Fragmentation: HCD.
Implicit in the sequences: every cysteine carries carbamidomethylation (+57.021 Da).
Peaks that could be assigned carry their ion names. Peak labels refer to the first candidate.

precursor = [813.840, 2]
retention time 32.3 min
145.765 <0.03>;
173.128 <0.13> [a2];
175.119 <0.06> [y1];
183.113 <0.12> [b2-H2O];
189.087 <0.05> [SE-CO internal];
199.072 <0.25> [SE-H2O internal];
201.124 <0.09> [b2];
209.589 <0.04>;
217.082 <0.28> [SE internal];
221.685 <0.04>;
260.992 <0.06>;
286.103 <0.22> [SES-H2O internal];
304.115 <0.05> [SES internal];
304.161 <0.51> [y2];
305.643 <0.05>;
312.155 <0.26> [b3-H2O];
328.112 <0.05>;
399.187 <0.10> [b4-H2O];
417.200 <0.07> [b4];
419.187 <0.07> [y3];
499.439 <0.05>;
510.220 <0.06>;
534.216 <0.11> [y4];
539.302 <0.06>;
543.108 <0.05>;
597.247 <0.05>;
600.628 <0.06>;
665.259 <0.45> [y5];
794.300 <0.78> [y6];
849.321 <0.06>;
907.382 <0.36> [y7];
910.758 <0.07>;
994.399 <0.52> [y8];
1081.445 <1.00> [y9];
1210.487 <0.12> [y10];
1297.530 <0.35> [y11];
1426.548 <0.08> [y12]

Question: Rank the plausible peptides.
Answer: LSESESSLEMDDER (confidence 99%)

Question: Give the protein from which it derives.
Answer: Coiled-coil domain-containing protein 6 (CCDC6, Q16204), residues 322 to 335.

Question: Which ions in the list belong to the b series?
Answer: b2 and b4.